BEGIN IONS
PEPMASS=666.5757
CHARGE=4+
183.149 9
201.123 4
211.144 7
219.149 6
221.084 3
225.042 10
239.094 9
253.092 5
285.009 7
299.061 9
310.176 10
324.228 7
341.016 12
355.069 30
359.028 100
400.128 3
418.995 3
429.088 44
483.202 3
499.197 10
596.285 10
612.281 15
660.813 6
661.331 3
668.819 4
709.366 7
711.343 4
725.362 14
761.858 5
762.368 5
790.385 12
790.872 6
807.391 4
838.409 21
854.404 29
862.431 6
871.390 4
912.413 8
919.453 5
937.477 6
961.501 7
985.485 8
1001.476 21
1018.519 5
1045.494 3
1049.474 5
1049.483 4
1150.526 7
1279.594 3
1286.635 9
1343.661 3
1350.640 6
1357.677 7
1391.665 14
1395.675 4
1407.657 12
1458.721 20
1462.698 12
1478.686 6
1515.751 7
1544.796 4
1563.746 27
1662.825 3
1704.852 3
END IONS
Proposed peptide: DHM[Oxidation]VLLEFVTAAGITHGM[Carbamidomethyl]DELYK
Match probability: 30%
Alternative assignments: DHM[Oxidation]VLLEFVTAAGITHGMDE[Carbamidomethyl]LYK 20%; DHM[Oxidation]VLLEFVTAAGITHGMD[Carbamidomethyl]ELYK 20%
Same sequence; the site is what is uncertain.
Precursor neutral mass: 2662.274 Da
Annotated peaks (best match):
253.092	b2
310.176	y2
400.128	b3
499.197	b4
612.281	b5
660.813	y11^2
725.362	b6
854.404	b7
912.413	y7
937.477	b8-CH4SO
1001.476	b8
1049.474	y8
1150.526	y9
1343.661	b12
1391.665	y12
1462.698	y13
1563.746	y14
1662.825	y15

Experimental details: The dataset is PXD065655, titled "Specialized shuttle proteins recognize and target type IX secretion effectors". Derived from Flavobacterium johnsoniae. The study asks which PorP/SprF-like shuttle proteins recognize Type B C-terminal domains (CTDs) of type IX secretion substrates in Flavobacterium johnsoniae. Strains producing sfGFP fused to various CTDs, or periplasmic sfGFP as a control, were cross-linked and anti-GFP pull-downs were analysed by label-free quantitative proteomics, with three biological replicates each injected three times. Experimental condition: strain: CJ1827 (streptomycin-resistant derivative of ATCC 17061); material: cell lysate; medium: Casitone Yeast Extract (CYE); extract: anti-GFP co-immunoprecipitation after DSSO cross-linking. Protease for the digest: trypsin. Tandem mass spectra were obtained on Q Exactive Plus. Multiply charged fragments may be listed at their singly charged m/z, since the data were charge-deconvoluted.